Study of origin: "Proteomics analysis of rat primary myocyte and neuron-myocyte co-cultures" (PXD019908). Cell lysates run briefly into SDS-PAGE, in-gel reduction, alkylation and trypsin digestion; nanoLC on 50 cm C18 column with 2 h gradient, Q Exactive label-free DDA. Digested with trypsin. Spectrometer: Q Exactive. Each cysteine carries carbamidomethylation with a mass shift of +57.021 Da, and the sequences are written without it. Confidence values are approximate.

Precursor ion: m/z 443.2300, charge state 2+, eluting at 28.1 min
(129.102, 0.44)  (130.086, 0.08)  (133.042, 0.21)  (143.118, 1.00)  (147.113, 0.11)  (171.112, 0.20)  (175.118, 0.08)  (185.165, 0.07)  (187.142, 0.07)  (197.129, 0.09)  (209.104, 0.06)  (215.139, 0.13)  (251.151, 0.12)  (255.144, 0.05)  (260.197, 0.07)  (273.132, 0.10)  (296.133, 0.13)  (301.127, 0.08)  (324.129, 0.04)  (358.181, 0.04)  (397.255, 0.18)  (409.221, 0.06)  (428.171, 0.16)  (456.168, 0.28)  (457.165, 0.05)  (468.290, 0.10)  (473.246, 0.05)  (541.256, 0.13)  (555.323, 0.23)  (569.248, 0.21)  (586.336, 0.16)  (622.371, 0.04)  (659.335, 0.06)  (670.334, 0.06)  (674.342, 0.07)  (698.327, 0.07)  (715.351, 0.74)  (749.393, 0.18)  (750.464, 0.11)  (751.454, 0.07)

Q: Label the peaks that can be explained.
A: 147.113 [y1] | 260.197 [y2] | 397.255 [y3] | 468.290 [y4] | 555.323 [y5] | 715.351 [y6] | 358.181 [y6(2+)] | 171.112 [b2] | 129.102 [y1-18] | 130.086 [y1-17] | 698.327 [y6-17] | 143.118 [a2] | 209.104 [int(AH)] | 251.151 [int(HL)] | 296.133 [int(SAH)] | 409.221 [int(SAHL)] | 456.168 [int(CSAH)] | 133.042 [Imm-C(cam)]

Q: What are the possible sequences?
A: AVCSAHLK (probable)